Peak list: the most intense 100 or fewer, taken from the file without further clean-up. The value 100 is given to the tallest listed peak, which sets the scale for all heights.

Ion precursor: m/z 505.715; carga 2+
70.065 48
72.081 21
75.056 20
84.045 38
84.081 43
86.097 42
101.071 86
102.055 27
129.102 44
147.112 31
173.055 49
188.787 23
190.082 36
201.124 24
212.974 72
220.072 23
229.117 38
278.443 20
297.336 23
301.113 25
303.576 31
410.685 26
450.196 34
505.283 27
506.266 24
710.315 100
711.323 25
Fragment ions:
ion	m/z
y1	147.112
y3	450.196
y5	710.315
b2	173.055
b3	301.113
y1-H2O	129.102
y6-H2O(2+)	410.685
immonium P	70.065
immonium E-H2O	84.045
immonium K-NH3	84.081
immonium Q	101.071
immonium E	102.055
y5+i	711.323
Candidates, best first:
1. DGQPYC(+71.04)EK | 98%
PTMs: propionamide on C6; Explained intensity: 58%; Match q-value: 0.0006; Protein: Paxillin (PXN, A0AAA9SQ71); Location: 875-882; Order not shown by the fragments: D1-G2, P4-Y5, C6-E7

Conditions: Sample: Bos taurus. Conditions of this sample: strain: German Holstein; material: kidney cortex and medulla; medium: total mixed ration, 15% crude protein. Enzyme used for proteolysis: trypsin. Instrument | Q Exactive HF.